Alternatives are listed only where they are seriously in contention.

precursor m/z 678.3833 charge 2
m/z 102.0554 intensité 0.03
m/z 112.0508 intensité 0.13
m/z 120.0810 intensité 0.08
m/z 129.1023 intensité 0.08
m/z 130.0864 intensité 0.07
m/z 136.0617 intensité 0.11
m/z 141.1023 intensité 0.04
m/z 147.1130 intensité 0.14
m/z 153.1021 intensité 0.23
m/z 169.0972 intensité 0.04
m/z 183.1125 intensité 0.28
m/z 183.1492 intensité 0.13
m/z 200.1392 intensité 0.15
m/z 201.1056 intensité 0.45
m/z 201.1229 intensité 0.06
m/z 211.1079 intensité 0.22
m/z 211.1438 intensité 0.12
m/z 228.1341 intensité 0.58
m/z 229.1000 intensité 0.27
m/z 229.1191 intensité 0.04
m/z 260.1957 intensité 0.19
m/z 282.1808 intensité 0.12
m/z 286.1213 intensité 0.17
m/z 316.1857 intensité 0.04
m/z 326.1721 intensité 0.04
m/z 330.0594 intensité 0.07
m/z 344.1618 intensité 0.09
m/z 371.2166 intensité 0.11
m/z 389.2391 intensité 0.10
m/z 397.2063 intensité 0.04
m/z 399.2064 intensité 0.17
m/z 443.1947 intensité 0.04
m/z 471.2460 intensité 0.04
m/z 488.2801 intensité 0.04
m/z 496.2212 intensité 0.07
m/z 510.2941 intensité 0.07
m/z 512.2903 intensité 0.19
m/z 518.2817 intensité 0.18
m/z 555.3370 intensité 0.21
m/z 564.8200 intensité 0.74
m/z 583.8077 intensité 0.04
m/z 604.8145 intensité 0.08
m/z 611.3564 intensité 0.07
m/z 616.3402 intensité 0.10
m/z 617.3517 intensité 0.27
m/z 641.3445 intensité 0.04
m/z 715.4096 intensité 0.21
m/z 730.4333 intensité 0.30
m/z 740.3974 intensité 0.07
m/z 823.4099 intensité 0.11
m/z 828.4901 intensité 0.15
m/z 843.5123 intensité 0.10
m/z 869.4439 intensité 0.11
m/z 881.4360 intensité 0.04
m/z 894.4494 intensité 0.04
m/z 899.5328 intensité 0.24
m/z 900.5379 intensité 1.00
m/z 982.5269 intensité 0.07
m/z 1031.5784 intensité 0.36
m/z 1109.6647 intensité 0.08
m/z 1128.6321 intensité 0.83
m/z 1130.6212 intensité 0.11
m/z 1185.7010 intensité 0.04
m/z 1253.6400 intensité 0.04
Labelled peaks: [(147.11, "y1+ +K"), (260.20, "y2+ +L"), (389.24, "y3+ +E"), (518.28, "y4+ +E"), (617.35, "y5+ +V"), (730.43, "y6+ +L"), (843.51, "y7+ +L"), (900.54, "y8+ +G"), (1031.58, "y9+ +M"), (1128.63, "y10+ +P"), (564.82, "y10++"), (228.13, "b2+ +IN"), (129.10, "y1-H2O+"), (130.09, "y1-NH3+"), (211.11, "b2-NH3+"), (496.22, "b5-NH3+"), (200.14, "a2+"), (201.11, "internal PM-CO"), (201.12, "internal VE-CO"), (229.10, "internal PM"), (229.12, "internal VE"), (286.12, "internal PMG"), (399.21, "internal PMGL"), (471.25, "internal LVEE"), (512.29, "internal PMGLL"), (611.36, "internal PMGLLV"), (102.06, "E immonium")]
Leading candidate: INPMGLLVEELK (0.99)
Mods: none
Molecular formula: C61H106N14O18S
Theoretical neutral mass: 1354.7530 Da
Mass error: -0.7 ppm
Bonds covered: 10 of 11
Protein: Large ribosomal subunit protein mL44 (MRPL44, Q9H9J2)
Location: 235-246
Taxon: Homo sapiens
Stretches of unproven order: I1-N2

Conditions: organism=Homo sapiens. Sample conditions: run type: fraction series; strain: Hep3B; material: cells; health: hepatocellular carcinoma; method: Q Exactive, data-dependent LC-MS/MS; fraction: fraction 13. Precursor fragmentation: HCD.